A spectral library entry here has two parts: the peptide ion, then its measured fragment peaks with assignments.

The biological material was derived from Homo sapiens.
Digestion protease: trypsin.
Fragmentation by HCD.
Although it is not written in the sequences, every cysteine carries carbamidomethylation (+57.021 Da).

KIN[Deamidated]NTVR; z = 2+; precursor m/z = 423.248
```
110.07   14
129.10   831
130.09   27
131.08   11
136.08   95
140.30   10
147.11   93
155.08   63
157.08   70
158.09   21 <y1-NH3>
172.91   12
173.09   115
175.12   195 <y1>
197.17   164
199.11   19
199.48   16
201.09   68
214.19   24 <a2>
224.18   24 <b2-H2O>
225.16   24 <b2-NH3>
242.19   25 <b2>
245.08   15
248.16   15
249.16   33
274.19   18 <y2>
302.00   15
303.18   20
303.39   18
320.90   16
357.22   84 <b3>
365.11   21
369.48   16
375.24   76 <y3>
384.66   20
402.25   31
414.74   241 <parent-NH3++>
417.86   20
431.27   25
487.75   76
489.28   362 <y4>
530.35   19
531.29   36
552.30   36
587.28   84 <y5-NH3>
603.32   31
604.31   999 <y5>
646.32   199
653.69   21
690.35   29
716.42   20
717.39   652 <y6>
719.39   24
727.38   82
```
Estimated confidence: 99%